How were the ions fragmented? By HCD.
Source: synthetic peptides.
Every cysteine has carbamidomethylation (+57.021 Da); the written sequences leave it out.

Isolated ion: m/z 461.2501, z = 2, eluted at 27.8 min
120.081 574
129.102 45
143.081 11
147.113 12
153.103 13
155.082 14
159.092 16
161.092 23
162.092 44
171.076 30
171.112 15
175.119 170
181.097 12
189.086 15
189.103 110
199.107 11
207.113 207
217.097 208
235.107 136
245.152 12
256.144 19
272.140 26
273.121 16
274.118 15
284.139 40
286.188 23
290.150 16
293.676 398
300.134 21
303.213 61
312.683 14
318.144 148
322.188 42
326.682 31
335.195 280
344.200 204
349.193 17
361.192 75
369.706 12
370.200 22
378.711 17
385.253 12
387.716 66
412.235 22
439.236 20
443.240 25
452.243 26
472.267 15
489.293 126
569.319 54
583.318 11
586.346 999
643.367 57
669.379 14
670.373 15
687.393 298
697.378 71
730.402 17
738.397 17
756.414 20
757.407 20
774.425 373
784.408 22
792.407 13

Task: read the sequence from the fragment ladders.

The precursor ion (m/z 461.2501, charge 2+) has a neutral mass of 920.486 Da.

y-ion ladder, read starting at the C-terminus, from H2O plus a proton (19.018):
y1 175.119: +156.101 = R
y2 303.213: +128.094 = K
y3 489.293: +186.080 = W
y4 586.346: +97.053 = P
y5 687.393: +101.047 = T
y6 774.425: +87.032 = S
Going from the last y ion to the whole peptide (MH+): 147.07 = F

The matched peptide reads FSTPWKR and has a calculated mass of 920.487 Da.

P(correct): 99%
Marked peaks: {"imm(F)": 120.081, "imm(W)": 159.092, "ST-CO internal": 161.092, "ST-H2O internal": 171.076, "TP-CO internal": 171.112, "y1": 175.119, "TP-H2O internal": 181.097, "ST internal": 189.086, "TP internal": 199.107, "a2": 207.113, "b2-H2O": 217.097, "b2": 235.107, "PW-CO internal": 256.144, "PW internal": 284.139, "y2-NH3": 286.188, "y4²⁺": 293.676, "y2": 303.213, "b3-H2O": 318.144, "y5-H2O²⁺": 335.195, "y5²⁺": 344.200, "y6-H2O²⁺": 378.711, "y6²⁺": 387.716, "PWK internal": 412.235, "p-H2O²⁺": 452.243, "y3-NH3": 472.267, "y3": 489.293, "y4-NH3": 569.319, "y4": 586.346, "y5-H2O": 669.379, "y5-NH3": 670.373, "y5": 687.393, "y6-H2O": 756.414, "y6": 774.425}